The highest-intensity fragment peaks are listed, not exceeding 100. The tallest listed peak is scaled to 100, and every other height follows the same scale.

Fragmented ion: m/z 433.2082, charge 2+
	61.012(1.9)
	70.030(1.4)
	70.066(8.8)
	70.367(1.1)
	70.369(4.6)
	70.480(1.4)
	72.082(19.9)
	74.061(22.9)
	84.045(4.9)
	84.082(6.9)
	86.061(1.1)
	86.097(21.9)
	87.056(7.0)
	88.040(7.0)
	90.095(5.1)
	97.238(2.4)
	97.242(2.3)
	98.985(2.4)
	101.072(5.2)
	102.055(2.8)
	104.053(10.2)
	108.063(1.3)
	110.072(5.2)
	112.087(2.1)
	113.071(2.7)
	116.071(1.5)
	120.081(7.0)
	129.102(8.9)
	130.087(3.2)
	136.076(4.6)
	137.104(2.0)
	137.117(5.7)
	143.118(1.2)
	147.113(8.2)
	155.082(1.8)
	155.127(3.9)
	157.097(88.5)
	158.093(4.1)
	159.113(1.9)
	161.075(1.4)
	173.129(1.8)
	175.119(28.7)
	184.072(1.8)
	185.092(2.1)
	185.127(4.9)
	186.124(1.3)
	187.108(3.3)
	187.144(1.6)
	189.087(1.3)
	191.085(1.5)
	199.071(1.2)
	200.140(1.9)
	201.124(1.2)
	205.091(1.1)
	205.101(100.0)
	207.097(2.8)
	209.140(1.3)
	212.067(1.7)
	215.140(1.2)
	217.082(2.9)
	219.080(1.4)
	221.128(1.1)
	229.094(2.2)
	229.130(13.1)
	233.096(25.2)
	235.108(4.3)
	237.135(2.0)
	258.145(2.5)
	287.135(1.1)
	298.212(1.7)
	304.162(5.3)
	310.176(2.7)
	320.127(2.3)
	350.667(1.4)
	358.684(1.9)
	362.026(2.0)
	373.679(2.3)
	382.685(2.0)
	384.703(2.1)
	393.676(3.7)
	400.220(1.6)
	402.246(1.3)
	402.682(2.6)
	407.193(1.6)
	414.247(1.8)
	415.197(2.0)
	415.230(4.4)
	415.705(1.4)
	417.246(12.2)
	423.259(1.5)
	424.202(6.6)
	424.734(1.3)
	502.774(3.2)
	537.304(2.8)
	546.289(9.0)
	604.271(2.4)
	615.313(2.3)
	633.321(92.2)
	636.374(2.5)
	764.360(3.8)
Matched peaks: 74.061 a1, 84.045 immonium E-H2O, 86.097 immonium L/I, 102.055 immonium E, 104.053 immonium M, 112.087 immonium R-NH3, 158.093 y1-NH3, 175.119 y1, 189.087 int. SE-CO, 191.085 int. MS-CO, 199.071 int. SE-H2O, 205.101 a2, 217.082 int. SE, 219.080 int. MS, 233.096 b2, 287.135 y2-NH3, 304.162 y2, 320.127 b3, 373.679 y6-H2O^2, 382.685 y6^2, 400.220 y3-NH3, 417.246 y3, 424.202 precursor-H2O^2, 546.289 y4, 615.313 y5-H2O, 633.321 y5, 764.360 y6
Candidate peptides:
1. TMSELER	99%
Elemental formula: C34H60N10O14S; Theoretical neutral mass: 864.4011 Da; Bond coverage: 6 of 6; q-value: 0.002; Species: Drosophila melanogaster

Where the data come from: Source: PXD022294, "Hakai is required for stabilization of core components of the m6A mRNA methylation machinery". Organism of origin: Drosophila melanogaster. Proteins were subjected to digestion with trypsin. The instrument in this experiment was Q Exactive Plus; ions were fragmented by HCD.